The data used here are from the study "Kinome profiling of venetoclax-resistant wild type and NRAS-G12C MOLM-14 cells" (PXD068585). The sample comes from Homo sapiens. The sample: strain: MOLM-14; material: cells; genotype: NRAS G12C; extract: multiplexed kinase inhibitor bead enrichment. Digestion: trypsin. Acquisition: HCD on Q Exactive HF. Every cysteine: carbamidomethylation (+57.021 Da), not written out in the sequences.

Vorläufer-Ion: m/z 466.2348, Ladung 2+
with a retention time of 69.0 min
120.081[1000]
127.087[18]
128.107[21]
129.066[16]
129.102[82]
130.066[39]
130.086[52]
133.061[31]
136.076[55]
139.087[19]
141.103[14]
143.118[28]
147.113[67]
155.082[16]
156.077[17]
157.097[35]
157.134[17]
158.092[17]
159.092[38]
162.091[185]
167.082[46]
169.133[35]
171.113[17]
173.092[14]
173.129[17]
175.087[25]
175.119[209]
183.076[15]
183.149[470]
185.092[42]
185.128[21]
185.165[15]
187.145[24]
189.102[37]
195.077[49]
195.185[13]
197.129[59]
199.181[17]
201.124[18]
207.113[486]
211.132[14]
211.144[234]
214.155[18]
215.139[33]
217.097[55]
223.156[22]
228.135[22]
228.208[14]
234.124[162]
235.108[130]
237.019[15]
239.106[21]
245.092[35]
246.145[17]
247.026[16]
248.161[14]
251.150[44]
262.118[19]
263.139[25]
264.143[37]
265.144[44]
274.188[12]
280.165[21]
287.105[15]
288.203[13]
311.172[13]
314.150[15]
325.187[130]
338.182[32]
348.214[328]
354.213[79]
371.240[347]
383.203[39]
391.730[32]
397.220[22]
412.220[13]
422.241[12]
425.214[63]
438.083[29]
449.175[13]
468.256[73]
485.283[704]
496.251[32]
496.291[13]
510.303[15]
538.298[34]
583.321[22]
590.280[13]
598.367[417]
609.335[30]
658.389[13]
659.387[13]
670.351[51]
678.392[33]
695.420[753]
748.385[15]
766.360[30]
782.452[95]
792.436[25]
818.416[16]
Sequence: NFSSLHLN [0.70]
Observed mass: 930.455 Da
Matched peaks: [(120.081, "immonium F"), (133.061, "y1"), (228.135, "y2-H2O"), (234.124, "a2"), (245.092, "b2-NH3"), (246.145, "y2"), (262.118, "b2"), (383.203, "y3"), (496.291, "y4"), (583.321, "y5"), (670.351, "y6")]